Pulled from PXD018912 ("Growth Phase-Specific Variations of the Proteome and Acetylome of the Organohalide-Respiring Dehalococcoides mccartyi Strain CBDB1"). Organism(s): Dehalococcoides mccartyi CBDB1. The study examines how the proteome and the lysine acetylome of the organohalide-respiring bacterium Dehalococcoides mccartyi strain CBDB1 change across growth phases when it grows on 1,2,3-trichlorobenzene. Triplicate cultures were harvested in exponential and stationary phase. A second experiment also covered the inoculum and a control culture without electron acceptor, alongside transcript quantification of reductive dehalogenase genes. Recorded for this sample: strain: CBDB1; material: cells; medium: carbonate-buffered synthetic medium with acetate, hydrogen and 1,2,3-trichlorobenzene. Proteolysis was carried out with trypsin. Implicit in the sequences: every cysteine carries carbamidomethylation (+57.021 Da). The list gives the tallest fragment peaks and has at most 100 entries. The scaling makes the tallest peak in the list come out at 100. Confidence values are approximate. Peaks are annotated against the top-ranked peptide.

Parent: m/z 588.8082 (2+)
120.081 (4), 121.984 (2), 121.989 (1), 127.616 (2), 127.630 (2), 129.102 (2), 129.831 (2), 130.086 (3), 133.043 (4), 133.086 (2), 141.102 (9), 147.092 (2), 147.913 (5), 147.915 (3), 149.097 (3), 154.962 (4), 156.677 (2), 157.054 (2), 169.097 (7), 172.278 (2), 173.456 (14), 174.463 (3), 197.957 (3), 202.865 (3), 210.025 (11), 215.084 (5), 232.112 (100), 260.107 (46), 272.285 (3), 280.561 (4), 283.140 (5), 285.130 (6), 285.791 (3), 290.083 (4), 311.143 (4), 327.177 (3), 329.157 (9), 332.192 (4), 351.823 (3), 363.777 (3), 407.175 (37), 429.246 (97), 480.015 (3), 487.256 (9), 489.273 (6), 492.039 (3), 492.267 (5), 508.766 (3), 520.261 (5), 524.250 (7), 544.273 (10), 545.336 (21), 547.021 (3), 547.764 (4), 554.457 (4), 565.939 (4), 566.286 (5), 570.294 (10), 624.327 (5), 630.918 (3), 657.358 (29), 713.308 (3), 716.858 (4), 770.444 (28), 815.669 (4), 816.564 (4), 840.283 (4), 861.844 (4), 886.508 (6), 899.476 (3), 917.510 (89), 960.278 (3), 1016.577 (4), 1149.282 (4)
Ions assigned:
332.192 y(3)
429.246 y(4)
544.273 y(5)
657.358 y(6)
770.444 y(7)
917.510 y(8)
1016.577 y(9)
260.107 b(2)
407.175 b(3)
520.261 b(4)
129.102 y(1)-H2O
130.086 y(1)-NH3
133.043 a(1)
232.112 a(2)
492.267 a(4)
283.140 int(PGQ)
489.273 int(FILD)
120.081 immonium F
Proposed sequence: CVFILDPGQK, probability 99%
PTMs: only the fixed ones | Chemical formula: C53H85N13O15S | Precursor mass error: +0.8 ppm | Matched intensity: 65% | Backbone bonds with an ion: 7 of 9 | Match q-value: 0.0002 | Source protein: Peroxiredoxin (cbdbA1669, A0A916KNC7) | Protein's organism: Dehalococcoides mccartyi | Measured neutral mass: 1175.602 Da | Residues the ladder does not order: G8-K10